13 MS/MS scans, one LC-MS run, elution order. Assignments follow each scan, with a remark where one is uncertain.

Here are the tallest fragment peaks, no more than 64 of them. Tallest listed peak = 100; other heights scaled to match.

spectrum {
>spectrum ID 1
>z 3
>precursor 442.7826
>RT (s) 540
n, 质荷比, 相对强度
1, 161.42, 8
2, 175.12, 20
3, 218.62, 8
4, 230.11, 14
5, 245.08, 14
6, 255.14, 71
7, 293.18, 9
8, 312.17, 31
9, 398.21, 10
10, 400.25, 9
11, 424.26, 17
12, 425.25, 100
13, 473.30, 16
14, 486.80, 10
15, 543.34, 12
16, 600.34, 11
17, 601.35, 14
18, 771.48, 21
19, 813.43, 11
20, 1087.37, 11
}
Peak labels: -
Proposed peptide: none found

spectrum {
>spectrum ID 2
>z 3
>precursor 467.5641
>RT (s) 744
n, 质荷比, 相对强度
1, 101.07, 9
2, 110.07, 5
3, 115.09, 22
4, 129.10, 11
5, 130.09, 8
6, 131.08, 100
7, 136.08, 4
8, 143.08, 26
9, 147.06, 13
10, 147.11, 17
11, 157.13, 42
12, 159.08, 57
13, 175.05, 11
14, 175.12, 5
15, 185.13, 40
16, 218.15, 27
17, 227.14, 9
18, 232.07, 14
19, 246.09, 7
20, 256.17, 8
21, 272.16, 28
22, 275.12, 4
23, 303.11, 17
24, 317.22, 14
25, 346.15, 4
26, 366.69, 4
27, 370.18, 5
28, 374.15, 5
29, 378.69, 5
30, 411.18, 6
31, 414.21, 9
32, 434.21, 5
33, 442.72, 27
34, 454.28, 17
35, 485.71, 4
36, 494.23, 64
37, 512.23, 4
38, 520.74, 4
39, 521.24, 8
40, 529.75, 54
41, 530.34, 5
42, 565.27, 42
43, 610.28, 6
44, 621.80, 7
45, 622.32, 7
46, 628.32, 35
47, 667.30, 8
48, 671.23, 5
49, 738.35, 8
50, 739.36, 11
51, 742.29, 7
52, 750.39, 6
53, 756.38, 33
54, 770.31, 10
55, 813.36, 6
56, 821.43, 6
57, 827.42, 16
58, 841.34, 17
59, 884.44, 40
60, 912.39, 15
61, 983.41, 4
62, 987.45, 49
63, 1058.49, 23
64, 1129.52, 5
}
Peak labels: -
Proposed peptide: no peptide assigned

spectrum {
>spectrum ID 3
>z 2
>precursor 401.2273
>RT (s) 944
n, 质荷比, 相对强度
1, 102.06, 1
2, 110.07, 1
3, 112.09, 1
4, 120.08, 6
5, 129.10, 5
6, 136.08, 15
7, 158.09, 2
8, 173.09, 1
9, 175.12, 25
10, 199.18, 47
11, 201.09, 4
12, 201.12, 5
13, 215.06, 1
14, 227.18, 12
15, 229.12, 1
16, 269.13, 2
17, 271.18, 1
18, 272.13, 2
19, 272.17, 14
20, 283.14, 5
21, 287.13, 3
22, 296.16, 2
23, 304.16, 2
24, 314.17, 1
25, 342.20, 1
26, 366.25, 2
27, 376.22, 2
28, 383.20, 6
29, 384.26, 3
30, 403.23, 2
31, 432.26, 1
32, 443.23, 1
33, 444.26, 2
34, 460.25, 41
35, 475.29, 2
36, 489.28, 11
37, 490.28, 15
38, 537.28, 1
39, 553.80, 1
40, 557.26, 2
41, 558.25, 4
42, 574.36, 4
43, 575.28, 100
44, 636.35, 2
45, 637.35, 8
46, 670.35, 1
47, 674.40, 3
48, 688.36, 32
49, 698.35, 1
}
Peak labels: 175.12 y1 +R; 304.16 y2 +E; 403.23 y3 +V; 460.25 y4 +G; 575.28 y5 +D; 688.36 y6 +L; 227.18 b2 +LL; 342.20 b3 +D; 158.09 y1-NH3; 287.13 y2-NH3; 443.23 y4-NH3; 557.26 y5-H2O; 558.25 y5-NH3; 670.35 y6-H2O; 199.18 a2; 201.12 internal LD-CO; 229.12 internal LD; 272.13 internal DGV; 102.06 imm E; 112.09 imm R-NH3
Proposed peptide: LLDGVER, 95%
Source protein: Phosphate acyltransferase (plsX, B2UMF9)

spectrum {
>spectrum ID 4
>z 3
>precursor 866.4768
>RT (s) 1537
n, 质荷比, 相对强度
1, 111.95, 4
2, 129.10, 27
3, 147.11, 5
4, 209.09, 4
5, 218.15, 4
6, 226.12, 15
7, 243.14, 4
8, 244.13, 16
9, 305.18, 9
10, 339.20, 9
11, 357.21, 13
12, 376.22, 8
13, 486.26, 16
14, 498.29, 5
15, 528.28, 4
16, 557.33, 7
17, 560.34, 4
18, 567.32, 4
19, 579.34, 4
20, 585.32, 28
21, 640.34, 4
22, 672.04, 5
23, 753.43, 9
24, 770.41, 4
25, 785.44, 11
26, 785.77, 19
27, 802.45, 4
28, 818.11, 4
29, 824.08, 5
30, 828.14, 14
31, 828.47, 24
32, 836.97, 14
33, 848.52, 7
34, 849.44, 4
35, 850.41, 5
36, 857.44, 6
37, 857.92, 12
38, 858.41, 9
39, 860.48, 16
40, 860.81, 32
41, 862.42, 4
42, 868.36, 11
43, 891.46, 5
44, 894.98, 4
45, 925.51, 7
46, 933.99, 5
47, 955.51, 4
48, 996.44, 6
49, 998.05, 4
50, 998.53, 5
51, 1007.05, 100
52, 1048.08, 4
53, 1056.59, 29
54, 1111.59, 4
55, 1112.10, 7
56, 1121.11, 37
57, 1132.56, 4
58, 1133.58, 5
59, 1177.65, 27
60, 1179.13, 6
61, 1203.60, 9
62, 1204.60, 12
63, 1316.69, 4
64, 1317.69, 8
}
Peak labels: -
Proposed peptide: unidentified

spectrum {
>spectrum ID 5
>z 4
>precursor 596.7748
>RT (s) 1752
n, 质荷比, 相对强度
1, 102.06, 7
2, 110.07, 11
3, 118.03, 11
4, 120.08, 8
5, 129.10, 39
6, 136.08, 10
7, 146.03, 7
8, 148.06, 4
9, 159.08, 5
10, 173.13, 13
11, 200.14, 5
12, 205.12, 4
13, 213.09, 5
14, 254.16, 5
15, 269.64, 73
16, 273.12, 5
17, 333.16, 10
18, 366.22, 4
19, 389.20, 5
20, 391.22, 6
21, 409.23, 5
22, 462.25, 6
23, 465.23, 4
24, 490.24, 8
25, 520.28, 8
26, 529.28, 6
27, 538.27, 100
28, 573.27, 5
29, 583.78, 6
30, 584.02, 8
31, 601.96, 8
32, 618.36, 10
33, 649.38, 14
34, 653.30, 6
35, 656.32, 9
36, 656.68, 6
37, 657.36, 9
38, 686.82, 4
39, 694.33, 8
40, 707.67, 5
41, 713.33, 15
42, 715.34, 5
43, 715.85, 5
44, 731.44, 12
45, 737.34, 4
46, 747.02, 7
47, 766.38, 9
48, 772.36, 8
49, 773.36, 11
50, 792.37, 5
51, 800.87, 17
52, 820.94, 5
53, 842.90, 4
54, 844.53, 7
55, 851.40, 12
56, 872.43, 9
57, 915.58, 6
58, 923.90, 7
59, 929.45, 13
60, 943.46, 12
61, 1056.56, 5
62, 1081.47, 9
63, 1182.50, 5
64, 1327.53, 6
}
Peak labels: 148.06 y1 +E; 538.27 y4 +PRH; 269.64 y4++; 653.30 y5 +D; 766.38 y6 +I; 929.45 y7 +Y; 465.23 y7++; 601.96 y15+++; 656.32 y16+++ +Y; 694.33 y17+++ +N; 713.33 y18+++ +G; 747.02 y19+++ +T; 146.03 b1 +[Acetyl]-C; 1327.53 b12; 923.90 b16++; 118.03 a1; 159.08 internal TG; 200.14 internal AK; 213.09 internal DP; 254.16 internal PR; 273.12 internal TGN; 391.22 internal PRH; 520.28 internal KYID; 102.06 imm E; 110.07 imm H; 120.08 imm F; 136.08 imm Y
Proposed peptide: [Acetyl]-CTGNYGRFDEAAKYIDPRHE, 70%; alternatively CTGNYGRFDEAAK[Acetyl]YIDPRHE, 25%
These differ only in where the modification sits.
Source protein: NIF system FeS cluster assembly NifU N-terminal domain-containing protein (Amuc_1902, B2UNK0)

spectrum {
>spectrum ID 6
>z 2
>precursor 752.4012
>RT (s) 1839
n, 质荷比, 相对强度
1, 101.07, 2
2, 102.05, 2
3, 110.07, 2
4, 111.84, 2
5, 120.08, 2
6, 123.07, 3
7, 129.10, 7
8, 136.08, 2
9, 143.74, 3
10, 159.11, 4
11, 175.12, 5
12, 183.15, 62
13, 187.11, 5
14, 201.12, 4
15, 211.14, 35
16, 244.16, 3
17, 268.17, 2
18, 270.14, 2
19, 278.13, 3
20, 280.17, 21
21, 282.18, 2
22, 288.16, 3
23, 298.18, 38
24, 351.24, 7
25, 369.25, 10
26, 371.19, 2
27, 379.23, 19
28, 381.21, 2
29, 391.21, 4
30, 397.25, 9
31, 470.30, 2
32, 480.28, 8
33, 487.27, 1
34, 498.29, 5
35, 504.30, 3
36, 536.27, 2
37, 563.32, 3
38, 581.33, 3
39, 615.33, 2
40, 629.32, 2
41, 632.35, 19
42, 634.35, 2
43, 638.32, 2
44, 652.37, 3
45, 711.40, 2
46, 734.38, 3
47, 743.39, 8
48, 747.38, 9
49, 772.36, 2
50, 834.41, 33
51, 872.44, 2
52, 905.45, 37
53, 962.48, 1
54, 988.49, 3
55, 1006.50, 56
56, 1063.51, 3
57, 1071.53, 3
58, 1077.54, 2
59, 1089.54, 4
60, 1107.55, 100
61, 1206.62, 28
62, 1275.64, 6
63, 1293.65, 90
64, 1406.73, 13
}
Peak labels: -
Proposed peptide: not identified

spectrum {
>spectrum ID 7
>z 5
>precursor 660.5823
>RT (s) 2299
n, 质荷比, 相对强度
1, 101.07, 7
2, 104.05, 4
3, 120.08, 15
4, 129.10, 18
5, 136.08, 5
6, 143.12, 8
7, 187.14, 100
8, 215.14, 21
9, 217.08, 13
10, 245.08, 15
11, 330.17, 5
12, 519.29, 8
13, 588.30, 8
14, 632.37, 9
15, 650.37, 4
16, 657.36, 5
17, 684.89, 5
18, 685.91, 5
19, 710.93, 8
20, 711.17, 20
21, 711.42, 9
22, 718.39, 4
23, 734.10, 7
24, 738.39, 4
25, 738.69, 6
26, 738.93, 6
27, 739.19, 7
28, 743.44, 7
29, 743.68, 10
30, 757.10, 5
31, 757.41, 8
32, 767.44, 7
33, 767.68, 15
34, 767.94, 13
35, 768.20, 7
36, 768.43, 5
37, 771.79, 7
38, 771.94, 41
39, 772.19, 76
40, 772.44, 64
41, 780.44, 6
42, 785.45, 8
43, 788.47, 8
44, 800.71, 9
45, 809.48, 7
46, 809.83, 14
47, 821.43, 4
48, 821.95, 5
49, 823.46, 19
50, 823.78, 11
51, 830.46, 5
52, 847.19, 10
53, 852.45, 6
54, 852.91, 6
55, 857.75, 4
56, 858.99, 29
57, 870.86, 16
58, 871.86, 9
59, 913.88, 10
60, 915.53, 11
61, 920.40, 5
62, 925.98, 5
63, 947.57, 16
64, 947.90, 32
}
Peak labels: -
Proposed peptide: unidentified

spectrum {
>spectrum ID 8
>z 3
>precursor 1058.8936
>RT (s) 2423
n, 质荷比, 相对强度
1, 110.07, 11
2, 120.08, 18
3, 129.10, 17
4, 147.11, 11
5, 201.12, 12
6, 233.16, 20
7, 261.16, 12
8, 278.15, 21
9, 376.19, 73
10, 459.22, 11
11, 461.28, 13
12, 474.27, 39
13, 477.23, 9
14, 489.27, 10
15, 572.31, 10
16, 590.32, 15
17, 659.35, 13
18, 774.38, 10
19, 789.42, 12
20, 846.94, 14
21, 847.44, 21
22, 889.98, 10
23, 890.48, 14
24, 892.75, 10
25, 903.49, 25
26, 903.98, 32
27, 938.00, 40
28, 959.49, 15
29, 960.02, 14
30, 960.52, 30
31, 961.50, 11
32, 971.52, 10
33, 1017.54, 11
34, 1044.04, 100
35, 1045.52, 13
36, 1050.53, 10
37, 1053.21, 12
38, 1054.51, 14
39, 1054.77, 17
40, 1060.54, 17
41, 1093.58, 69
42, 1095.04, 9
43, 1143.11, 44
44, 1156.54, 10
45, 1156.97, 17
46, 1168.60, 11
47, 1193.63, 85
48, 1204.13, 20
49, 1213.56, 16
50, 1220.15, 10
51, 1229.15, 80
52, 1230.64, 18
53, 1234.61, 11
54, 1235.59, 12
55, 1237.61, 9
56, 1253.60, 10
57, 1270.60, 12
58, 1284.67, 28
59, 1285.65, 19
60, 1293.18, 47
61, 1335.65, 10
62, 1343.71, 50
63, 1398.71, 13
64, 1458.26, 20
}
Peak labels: -
Proposed peptide: unidentified

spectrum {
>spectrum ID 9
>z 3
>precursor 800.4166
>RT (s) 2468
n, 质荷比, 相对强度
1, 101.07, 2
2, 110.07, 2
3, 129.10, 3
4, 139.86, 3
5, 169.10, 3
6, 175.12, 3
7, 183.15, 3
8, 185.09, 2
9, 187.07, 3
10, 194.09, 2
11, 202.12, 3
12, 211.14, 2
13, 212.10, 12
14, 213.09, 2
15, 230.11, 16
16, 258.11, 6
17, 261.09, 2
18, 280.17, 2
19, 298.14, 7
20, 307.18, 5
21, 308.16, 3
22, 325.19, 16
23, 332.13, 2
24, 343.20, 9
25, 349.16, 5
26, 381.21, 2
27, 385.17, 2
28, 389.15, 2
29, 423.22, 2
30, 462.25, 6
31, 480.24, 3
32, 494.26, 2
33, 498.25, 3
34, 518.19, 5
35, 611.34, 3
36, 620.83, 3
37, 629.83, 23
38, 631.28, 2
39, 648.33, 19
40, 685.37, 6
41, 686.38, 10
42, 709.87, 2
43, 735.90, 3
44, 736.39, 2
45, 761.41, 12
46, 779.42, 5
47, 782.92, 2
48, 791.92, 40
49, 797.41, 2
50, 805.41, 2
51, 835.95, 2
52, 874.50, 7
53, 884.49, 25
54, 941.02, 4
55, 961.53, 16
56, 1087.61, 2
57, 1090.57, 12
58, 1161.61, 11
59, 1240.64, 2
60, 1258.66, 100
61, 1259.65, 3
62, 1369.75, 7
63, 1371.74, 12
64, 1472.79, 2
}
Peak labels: -
Proposed peptide: no confident match

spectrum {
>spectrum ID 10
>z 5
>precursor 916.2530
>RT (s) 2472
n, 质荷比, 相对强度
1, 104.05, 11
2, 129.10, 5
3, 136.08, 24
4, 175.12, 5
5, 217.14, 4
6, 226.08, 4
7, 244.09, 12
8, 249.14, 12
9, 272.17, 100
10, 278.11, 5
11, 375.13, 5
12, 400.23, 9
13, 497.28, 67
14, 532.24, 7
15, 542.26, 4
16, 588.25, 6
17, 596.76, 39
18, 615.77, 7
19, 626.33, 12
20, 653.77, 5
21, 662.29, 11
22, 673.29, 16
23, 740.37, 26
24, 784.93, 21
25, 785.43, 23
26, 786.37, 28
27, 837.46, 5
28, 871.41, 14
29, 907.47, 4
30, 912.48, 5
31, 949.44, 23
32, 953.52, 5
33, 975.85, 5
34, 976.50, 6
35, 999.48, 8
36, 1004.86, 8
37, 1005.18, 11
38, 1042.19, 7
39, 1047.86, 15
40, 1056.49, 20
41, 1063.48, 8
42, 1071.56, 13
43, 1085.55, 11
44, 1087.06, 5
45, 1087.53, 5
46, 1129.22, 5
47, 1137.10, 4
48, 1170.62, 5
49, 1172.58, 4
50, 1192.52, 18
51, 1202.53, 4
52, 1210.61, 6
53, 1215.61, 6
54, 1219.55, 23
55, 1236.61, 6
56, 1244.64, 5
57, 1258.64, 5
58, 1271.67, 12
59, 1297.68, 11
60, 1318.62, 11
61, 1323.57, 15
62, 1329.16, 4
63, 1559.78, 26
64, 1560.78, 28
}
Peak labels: -
Proposed peptide: no peptide assigned
Several fragments fit a peptide of similar m/z: FDPTVTVSFHLTVDPR/2 at m/z 915.97, with 175.12 y1; 272.17 y2; 837.46 y7; 1071.56 y9; 1170.62 y10; 1244.64 b11; 1271.67 y11; 1559.78 b14

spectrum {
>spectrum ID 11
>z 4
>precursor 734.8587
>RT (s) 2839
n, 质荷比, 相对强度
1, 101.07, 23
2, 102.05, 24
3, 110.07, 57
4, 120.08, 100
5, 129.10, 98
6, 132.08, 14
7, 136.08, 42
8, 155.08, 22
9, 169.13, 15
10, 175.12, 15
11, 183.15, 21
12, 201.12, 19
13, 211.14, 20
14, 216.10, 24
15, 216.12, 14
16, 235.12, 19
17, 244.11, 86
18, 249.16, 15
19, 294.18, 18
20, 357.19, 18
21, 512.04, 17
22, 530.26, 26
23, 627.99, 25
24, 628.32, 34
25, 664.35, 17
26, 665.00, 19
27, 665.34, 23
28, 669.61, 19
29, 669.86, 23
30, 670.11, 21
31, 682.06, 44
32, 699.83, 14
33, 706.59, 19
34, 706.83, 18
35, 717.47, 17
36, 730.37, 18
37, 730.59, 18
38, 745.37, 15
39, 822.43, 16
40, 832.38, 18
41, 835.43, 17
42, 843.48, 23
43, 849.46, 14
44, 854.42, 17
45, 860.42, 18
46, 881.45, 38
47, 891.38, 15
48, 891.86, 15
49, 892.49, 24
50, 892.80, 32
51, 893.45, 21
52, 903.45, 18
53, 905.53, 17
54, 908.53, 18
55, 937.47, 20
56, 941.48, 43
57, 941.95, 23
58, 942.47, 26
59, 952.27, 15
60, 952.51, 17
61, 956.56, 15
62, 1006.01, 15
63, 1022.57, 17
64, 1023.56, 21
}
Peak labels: -
Proposed peptide: unidentified

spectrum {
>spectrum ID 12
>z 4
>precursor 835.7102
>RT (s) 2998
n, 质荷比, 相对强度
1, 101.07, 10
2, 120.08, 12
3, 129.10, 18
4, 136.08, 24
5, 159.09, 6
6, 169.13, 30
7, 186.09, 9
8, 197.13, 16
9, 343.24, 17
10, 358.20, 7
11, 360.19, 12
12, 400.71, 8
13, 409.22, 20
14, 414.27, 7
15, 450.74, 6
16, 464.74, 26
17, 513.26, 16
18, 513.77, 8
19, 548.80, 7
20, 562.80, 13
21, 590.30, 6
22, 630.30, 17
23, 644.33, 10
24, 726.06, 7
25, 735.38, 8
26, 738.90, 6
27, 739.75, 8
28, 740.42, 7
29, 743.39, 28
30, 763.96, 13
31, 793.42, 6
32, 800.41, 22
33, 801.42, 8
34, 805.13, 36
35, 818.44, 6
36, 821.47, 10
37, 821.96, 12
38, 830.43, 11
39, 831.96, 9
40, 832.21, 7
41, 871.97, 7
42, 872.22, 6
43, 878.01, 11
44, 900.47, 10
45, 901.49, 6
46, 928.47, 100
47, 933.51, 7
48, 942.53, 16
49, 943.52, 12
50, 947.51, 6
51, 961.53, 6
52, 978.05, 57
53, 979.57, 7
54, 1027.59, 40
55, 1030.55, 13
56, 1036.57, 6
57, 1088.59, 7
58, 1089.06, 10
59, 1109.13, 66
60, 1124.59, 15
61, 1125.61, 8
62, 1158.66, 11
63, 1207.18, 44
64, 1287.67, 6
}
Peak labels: -
Proposed peptide: no peptide assigned

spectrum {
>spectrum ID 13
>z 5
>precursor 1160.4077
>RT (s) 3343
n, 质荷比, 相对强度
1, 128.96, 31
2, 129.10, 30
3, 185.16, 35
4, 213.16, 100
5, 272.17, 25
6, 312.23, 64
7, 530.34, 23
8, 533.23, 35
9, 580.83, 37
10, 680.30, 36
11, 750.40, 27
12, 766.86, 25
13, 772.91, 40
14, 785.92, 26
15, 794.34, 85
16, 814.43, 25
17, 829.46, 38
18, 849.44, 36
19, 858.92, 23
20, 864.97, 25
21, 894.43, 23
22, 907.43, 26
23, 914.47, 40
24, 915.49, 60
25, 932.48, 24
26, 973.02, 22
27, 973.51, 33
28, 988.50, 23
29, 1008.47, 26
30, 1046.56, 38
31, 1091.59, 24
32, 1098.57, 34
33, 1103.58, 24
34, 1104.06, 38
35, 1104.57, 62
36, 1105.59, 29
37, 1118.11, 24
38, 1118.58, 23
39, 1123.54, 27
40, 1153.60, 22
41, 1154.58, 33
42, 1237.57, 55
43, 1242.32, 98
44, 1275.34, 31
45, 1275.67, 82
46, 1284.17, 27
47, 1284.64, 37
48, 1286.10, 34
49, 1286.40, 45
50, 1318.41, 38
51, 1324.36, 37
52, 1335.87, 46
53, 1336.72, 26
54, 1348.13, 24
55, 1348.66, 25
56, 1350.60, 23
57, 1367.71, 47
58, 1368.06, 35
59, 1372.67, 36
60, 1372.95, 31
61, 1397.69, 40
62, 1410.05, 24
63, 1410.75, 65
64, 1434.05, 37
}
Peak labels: -
Proposed peptide: no confident match

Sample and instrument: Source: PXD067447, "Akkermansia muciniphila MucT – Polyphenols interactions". Species: Akkermansia muciniphila ATCC BAA-835. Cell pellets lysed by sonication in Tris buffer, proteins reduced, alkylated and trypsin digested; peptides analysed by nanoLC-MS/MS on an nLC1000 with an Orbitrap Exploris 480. The sample: strain: MucT (ATCC BAA-835); material: cells; medium: basal medium; treatment: vehicle control; time: 12 h. The digest was prepared with trypsin. Run on Orbitrap Exploris 480, fragmented with HCD.